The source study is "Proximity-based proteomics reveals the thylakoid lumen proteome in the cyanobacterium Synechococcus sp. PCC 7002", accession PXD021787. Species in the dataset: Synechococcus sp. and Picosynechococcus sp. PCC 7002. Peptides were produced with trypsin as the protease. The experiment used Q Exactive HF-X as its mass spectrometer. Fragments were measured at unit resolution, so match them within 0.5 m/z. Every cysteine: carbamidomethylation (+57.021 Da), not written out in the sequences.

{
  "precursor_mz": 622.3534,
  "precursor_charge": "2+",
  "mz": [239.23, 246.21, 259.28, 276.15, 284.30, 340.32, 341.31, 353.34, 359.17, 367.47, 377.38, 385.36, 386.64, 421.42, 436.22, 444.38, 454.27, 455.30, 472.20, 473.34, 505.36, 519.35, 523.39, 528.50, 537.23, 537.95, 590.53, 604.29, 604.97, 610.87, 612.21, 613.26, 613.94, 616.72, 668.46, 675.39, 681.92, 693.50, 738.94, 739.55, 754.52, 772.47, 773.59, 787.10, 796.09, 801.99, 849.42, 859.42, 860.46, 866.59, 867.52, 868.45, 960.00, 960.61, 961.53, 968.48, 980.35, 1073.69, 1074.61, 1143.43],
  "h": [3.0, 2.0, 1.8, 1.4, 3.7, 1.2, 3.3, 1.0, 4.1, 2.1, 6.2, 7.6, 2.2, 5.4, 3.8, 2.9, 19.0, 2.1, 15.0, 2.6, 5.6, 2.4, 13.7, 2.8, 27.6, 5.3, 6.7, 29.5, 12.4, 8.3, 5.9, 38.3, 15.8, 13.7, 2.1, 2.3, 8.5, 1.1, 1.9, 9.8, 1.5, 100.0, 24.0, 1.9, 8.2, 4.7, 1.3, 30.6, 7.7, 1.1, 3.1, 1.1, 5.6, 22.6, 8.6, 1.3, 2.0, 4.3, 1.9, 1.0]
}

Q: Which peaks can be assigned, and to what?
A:
377.38  y3 +TTR
505.36  y4 +Q
675.39  y6 +VA
772.47  y7 +P
859.42  y8 +S
960.61  y9 +T
1073.69  y10 +I
284.30  b3 +VAI
385.36  b4 +T
668.46  b7 +SPV
739.55  b8 +A
867.52  b9 +Q
754.52  y7-H2O
454.27  b5-H2O
444.38  a5
613.26  parent-H2O++
773.59  y7 isotope
860.46  y8 isotope
868.45  b9 isotope
961.53  y9 isotope
1074.61  y10 isotope

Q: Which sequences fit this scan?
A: VAITSPVAQTTR (prob. 99%)